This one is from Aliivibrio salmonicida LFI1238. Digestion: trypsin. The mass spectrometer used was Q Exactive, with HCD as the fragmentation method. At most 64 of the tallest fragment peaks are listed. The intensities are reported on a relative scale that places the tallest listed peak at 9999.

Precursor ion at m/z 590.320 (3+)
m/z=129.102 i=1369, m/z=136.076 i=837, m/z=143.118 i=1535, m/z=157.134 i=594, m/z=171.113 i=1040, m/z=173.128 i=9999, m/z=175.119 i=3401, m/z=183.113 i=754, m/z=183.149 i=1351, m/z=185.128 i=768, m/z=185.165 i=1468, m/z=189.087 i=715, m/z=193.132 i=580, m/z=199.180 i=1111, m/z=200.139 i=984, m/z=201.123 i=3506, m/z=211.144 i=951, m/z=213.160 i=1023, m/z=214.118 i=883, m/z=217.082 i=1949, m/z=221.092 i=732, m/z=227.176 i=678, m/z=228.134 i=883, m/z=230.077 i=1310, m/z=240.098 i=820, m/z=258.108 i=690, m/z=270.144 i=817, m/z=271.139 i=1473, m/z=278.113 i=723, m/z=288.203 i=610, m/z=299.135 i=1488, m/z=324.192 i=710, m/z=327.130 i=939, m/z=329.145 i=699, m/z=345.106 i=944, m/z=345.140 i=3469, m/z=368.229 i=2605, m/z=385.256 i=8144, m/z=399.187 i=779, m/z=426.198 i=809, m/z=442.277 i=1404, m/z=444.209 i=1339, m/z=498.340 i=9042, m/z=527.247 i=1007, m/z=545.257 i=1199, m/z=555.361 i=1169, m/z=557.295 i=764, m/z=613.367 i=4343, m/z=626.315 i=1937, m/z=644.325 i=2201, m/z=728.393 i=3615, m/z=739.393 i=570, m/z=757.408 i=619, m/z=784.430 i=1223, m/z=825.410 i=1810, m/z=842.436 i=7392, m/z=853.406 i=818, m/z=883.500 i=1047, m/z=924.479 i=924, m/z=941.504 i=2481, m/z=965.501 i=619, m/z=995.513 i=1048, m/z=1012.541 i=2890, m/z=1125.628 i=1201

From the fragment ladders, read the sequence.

Precursor m/z = 590.320, charge = 3+, neutral mass = 1767.938 Da.

Reading the y ions from the C-terminus, with water plus a proton (19.018) as the start:
y1 175.119: +156.101 = R
y2 288.203: +113.084 = L/I
y3 385.256: +97.053 = P
y4 498.340: +113.084 = L/I
y5 613.367: +115.027 = D
y6 728.393: +115.026 = D
y7 842.436: +114.043 = N
y8 941.504: +99.068 = V
y9 1012.541: +71.037 = A
y10 1125.628: +113.087 = L/I
Final y -> MH+: 643.32 = a stretch of undetermined residues

b-ion series, N-terminus onward, starting at 1.007 (a proton):
b2 201.123: +200.116 = possibly L/I + S, or T + V (order not shown)
b? 545.257: +344.134 = a stretch of undetermined residues
b? 644.325: +99.068 = V
b? 757.408: +113.083 = L/I

So far the sequence reads [gap 200.116][gap 344.134]VLAVNDDLPLR, with masses in place of the unread parts. Each L may be isoleucine.

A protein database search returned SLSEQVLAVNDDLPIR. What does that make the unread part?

Gap 200.116 -> SL (200.116)
Gap 344.134 -> SEQ (344.133)
Peptide mass: 1767.937 Da (calculated).

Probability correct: 99%
Peak labels: y1 (175.119); y2 (288.203); y3 (385.256); y3²⁺ (193.132); y4 (498.340); y5 (613.367); y6 (728.393); y7 (842.436); y8 (941.504); y9 (1012.541); y10 (1125.628); b2 (201.123); b5 (545.257); b6 (644.325); b7 (757.408); y3-NH3 (368.229); y7-NH3 (825.410); y8-NH3 (924.479); y9-NH3 (995.513); b2-H2O (183.113); b3-H2O (270.144); b4-H2O (399.187); b5-H2O (527.247); b6-H2O (626.315); b7-H2O (739.393); a2 (173.128); internal AV-CO (143.118); internal LA-CO (157.134); internal AV (171.113); internal LP-CO (183.149); internal LA (185.128); internal VL-CO (185.165); internal SE-CO (189.087); internal QV-CO (200.139); internal LP (211.144); internal VL (213.160); internal VN (214.118); internal SE (217.082); internal QV (228.134); internal ND (230.077); internal EQ-H2O (240.098); internal EQ (258.108); internal SEQ-H2O (327.130); internal VND (329.145); internal NDD (345.106); internal SEQ (345.140); internal SEQV (444.209)